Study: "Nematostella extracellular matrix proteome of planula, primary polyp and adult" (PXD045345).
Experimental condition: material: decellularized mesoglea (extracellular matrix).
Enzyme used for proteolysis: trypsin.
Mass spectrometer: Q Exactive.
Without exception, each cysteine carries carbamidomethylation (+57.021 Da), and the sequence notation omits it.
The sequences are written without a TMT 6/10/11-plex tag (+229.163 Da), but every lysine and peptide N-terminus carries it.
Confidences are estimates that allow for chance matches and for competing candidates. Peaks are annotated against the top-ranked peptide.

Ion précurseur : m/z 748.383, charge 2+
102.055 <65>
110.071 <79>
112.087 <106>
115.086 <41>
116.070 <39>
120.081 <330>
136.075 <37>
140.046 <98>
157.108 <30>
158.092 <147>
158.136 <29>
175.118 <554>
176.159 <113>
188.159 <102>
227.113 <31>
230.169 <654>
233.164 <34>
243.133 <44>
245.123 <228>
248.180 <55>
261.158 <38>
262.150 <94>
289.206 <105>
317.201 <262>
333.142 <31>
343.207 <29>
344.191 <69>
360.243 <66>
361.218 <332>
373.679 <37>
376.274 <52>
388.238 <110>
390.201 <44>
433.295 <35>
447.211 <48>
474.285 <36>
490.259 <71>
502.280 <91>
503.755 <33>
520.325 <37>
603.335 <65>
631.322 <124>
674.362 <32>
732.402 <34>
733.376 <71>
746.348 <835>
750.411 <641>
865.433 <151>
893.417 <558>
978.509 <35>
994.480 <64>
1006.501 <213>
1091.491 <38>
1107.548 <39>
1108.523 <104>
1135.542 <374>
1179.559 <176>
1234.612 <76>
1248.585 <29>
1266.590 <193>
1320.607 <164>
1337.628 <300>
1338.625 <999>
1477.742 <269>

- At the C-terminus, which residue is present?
  Arginine (R).

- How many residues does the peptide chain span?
  Its length is 11 residues.

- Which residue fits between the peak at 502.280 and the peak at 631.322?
  gap=129.042; residue=glutamate (E); residue mass=129.043

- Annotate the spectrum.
  175.118 is y1 +R | 262.150 is y2 +S | 361.218 is y3 +V | 490.259 is y4 +E | 750.411 is y6 +FI | 865.433 is y7 +D | 994.480 is y8 +E | 1108.523 is y9 +N | 1179.559 is y10 +A | 317.201 is b1 +S | 388.238 is b2 +A | 502.280 is b3 +N | 631.322 is b4 +E | 746.348 is b5 +D | 893.417 is b6 +F | 1006.501 is b7 +I | 1135.542 is b8 +E | 1234.612 is b9 +V | 157.108 is y1-H2O | 158.092 is y1-NH3 | 245.123 is y2-NH3 | 343.207 is y3-H2O | 344.191 is y3-NH3 | 732.402 is y6-H2O | 1091.491 is y9-NH3 | 289.206 is a1 | 360.243 is a2 | 474.285 is a3 | 978.509 is a7 | 1107.548 is a8 | 233.164 is internal-FI-CO | 243.133 is internal-IE | 261.158 is internal-FI | 390.201 is internal-FIE | 102.055 is immonium E | 112.087 is immonium R-NH3 | 120.081 is immonium F | 230.169 is whole tag

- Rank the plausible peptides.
  * SANEDFIEVSR (prob. 99%)

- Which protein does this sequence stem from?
  Cyclic nucleotide-binding domain-containing protein (NEMVEDRAFT_v1g83866, A7RJW7), residues 301 to 311.

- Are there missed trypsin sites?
  Missed sites: 0.

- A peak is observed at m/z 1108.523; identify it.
  At m/z 1108.523 the ion is y9, which denotes the last 9 residues (NEDFIEVSR), charge 1+.